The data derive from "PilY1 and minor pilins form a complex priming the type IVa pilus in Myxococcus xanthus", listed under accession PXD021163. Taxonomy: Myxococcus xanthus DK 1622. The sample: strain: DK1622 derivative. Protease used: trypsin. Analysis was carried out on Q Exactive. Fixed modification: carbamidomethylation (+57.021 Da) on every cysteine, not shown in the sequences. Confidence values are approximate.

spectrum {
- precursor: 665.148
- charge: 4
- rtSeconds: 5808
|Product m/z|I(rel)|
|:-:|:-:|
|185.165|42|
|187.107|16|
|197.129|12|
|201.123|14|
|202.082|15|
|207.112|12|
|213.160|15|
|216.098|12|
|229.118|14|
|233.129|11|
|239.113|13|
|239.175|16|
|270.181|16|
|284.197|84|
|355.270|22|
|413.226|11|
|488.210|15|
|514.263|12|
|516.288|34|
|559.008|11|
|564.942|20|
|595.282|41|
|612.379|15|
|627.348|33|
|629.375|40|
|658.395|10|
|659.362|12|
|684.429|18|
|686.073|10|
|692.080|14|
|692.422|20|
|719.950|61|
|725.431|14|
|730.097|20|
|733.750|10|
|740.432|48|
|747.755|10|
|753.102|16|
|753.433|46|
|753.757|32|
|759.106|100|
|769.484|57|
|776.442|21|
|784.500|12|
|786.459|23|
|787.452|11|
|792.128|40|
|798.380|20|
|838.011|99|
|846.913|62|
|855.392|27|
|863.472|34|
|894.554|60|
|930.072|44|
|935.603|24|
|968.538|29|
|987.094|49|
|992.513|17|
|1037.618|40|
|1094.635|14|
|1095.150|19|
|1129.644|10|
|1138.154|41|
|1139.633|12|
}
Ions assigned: 185.165 LV-CO internal, 187.107 VS internal, 197.129 PV internal, 202.082 SN internal, 213.160 LV internal, 216.098 NT internal, 270.181 GLV internal, 284.197 b3, 559.008 y14+++, 612.379 y5, 658.395 y17+++, 684.429 y11++, 692.080 y18+++, 719.950 y12++, 730.097 y19+++, 759.106 y20+++, 769.484 y13++, 792.128 y21+++, 838.011 y14++, 894.554 y15++, 930.072 y16++, 935.603 y8, 987.094 y17++, 1037.618 y18++, 1094.635 y19++, 1129.644 y20-NH3++, 1138.154 y20++
Candidates, best first:
1) LGLVSNTNALHVAYLRPLLPVLQR [very high, 99%]
Mods: none
Molecular formula: C122H205N35O31
Bonds covered: 13 of 23
Taxon: Myxococcus xanthus
Order not fixed by the main ion series: L1-L3, Y14-R16, P17-L19, P20-R24
Likely also present: THNLEPYFESFINNLR/3 at m/z 665.33, with 239.113 b2, 516.288 y4, 595.282 b5, 629.375 y5, 776.442 y6, 863.472 y7, 992.513 y8